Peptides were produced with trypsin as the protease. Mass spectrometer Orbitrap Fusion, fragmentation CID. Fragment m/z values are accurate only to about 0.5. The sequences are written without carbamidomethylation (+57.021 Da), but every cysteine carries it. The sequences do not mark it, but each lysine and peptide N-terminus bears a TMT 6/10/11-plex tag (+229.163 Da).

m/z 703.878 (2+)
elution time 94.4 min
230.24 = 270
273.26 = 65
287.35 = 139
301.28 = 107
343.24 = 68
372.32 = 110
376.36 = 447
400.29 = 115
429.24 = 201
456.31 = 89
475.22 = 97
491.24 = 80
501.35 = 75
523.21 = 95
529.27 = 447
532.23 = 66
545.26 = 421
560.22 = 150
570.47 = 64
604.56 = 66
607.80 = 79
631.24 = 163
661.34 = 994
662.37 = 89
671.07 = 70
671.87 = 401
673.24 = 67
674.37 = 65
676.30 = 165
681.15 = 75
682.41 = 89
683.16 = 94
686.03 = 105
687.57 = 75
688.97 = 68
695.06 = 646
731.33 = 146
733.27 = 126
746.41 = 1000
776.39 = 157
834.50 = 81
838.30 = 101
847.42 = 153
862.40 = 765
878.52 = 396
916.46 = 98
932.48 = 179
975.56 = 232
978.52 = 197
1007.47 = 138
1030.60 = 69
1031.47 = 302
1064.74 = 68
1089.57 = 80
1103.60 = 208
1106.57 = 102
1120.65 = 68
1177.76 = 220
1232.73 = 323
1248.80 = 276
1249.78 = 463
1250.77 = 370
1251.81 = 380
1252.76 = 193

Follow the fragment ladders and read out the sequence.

The precursor, m/z 703.878 with charge state 2+, has neutral mass 1405.741 Da.

The y ladder begins at 19.018 (water plus a proton) and is read from the C-terminus:
y 545.26: +526.24 = a gap of unknown composition
y 731.33: +186.07 = possibly W, or A + D, or E + G, or S + V (order not shown)
y 878.52: +147.19 = F
y 1007.47: +128.95 = E
y 1120.65: +113.18 = L/I
From the last y ion up to MH+: 286.10 = G with the terminal +229.16

b-ion series, N-terminus onward, starting at 1.007 (a proton):
b2 400.29: +399.28 = possibly A + V, or G + L/I, after taking off the terminal +229.16 (order not shown)
b3 529.27: +128.98 = E
b4 676.30: +147.03 = F
b5 733.27: +56.97 = G
b6 862.40: +129.13 = E
b7 975.56: +113.16 = L/I
b8 1103.60: +128.04 = Q
b9 1232.73: +129.13 = E
Remaining mass between the last b ion and MH+ - H2O: 156.01 = R

The matching sequence is GLEFGELQER, which has a calculated mass of 1405.740 Da. The ladders do not distinguish L from I.

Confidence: near certain, 99%
Annotated peaks:
a2: 372.32
b2: 400.29
a3: 501.35
b3: 529.27
y4: 545.26
b4: 676.30
precursor-H2O++: 695.06
y6: 731.33
b5: 733.27
b6: 862.40
y7: 878.52
b7: 975.56
y8: 1007.47
b8: 1103.60
y9: 1120.65
b9: 1232.73